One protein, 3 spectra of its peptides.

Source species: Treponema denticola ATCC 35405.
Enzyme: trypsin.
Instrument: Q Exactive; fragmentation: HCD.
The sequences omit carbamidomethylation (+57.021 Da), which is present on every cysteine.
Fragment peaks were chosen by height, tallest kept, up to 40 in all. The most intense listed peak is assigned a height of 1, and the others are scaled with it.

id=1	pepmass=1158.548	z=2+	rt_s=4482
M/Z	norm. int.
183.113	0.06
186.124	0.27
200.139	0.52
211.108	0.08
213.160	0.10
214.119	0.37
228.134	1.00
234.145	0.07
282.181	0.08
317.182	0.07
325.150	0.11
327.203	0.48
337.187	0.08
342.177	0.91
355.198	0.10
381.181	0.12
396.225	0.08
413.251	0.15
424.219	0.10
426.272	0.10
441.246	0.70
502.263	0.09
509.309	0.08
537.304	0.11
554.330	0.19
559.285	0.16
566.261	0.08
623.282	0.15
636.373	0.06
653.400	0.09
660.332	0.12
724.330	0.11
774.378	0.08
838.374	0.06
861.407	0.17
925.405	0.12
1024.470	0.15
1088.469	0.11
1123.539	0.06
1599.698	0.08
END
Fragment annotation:
186.124  internal NV-CO
200.139  a2
211.108  b2-NH3
213.160  internal VL
214.119  internal NV
228.134  b2
234.145  y2
317.182  y3-CH4SO
325.150  b3-NH3
327.203  internal INV
342.177  b3
381.181  y3
413.251  a4
424.219  b4-NH3
426.272  internal NVLV
441.246  b4
502.263  y5-CH4SO
537.304  b5-NH3
554.330  b5
559.285  y6-CH4SO
566.261  y5
623.282  y6
636.373  b6-NH3
653.400  b6
660.332  y7-CH4SO
724.330  y7
774.378  y8-CH4SO
838.374  y8
861.407  y9-CH4SO
925.405  y9
1024.470  y10-CH4SO
1088.469  y10
1123.539  y11-CH4SO
1599.698  y15-CH4SO
Assignment: NINVLVMDTEVYSNTGGQM(+15.99)SK
Reliability: high, 99%

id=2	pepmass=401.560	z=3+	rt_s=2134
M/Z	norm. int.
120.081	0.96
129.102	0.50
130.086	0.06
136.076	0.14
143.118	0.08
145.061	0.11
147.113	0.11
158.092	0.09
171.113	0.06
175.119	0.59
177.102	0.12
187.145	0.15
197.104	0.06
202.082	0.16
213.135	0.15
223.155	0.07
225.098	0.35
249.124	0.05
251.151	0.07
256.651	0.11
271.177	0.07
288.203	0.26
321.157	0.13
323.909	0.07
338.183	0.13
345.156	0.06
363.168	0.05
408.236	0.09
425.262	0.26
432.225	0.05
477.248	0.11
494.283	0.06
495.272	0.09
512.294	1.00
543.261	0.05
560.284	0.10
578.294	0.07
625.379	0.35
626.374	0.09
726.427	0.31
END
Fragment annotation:
120.081  imm F
145.061  internal SG
158.092  y1-NH3
175.119  y1
197.104  internal SH-CO
202.082  internal SGG
213.135  y3++
223.155  internal HL-CO
225.098  internal SH
249.124  internal FT
251.151  internal HL
256.651  y4++
271.177  y2-NH3
288.203  y2
338.183  internal ISH
363.168  internal GGFT
408.236  y3-NH3
425.262  y3
477.248  b5
494.283  y4-H2O
495.272  y4-NH3
512.294  y4
560.284  b6-H2O
578.294  b6
625.379  y5
726.427  y6
Assignment: KSGGFTISHLR
Reliability: high, 99%

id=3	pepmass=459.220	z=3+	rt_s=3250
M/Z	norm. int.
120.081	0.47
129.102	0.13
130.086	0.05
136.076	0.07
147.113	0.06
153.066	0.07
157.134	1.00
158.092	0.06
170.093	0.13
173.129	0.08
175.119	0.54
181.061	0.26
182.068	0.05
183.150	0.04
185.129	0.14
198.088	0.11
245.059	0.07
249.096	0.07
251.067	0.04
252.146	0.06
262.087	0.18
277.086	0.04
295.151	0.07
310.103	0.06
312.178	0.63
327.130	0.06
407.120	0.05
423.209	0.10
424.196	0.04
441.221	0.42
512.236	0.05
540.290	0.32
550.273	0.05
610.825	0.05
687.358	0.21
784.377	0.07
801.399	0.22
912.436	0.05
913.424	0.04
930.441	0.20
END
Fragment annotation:
120.081  imm F
157.134  a2
158.092  y1-NH3
175.119  y1
185.129  b2
262.087  internal NM(+15.99)
277.086  internal M(+15.99)E
295.151  y2-NH3
312.178  y2
423.209  y3-H2O
424.196  y3-NH3
441.221  y3
540.290  y4
687.358  y5
784.377  y6-NH3
801.399  y6
912.436  y7-H2O
913.424  y7-NH3
930.441  y7
Assignment: AINM(+15.99)ENFVEHR
Reliability: high, 99%

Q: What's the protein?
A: Pyruvate ferredoxin/flavodoxin oxidoreductase family protein (TDE_0665, Q73PY0).

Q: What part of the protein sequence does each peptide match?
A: KSGGFTISHLR (467-477), AINMENFVEHR (775-785), NINVLVMDTEVYSNTGGQMSK (1000-1020).

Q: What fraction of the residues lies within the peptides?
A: Out of 1186 residues, 43; that is 4%.